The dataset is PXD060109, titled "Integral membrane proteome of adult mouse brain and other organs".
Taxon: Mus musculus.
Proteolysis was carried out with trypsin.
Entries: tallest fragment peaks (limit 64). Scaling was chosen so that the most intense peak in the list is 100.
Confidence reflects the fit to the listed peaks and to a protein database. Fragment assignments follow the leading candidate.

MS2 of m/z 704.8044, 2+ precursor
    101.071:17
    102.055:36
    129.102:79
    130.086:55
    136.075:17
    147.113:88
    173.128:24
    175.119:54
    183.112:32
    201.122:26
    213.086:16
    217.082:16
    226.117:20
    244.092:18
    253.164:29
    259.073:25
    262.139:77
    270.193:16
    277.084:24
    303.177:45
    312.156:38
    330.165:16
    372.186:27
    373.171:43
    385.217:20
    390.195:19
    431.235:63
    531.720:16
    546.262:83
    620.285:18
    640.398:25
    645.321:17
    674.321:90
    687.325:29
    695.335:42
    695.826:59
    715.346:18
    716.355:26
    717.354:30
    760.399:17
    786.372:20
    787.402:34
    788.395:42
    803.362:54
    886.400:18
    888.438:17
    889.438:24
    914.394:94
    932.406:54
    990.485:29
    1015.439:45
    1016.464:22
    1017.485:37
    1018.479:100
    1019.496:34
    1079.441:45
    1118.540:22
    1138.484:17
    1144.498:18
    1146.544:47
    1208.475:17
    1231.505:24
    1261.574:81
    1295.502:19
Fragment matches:
175.119 y1
303.177 y2
431.235 y3
546.262 y4
674.321 y5
803.362 y6
932.406 y7
1079.441 y8
1208.475 y9
1295.502 y10
201.122 b2
330.165 b3
914.394 y7-H2O
1015.439 y8-CH4SO
183.112 b2-H2O
312.156 b3-H2O
173.128 a2
101.071 imm. Q
102.055 imm. E
Proposed sequence: LSEM(ox)T(fo)EQDQQR
Confidence: probable
Other candidates: none
Mods: oxidation on M4 and formylation on T5
Molecular formula: C54H89N17O25S
Precursor error: +0.4 ppm
Intensity explained: 37%
Neutral mass: 1407.594 Da
Residues whose order the peaks leave open: none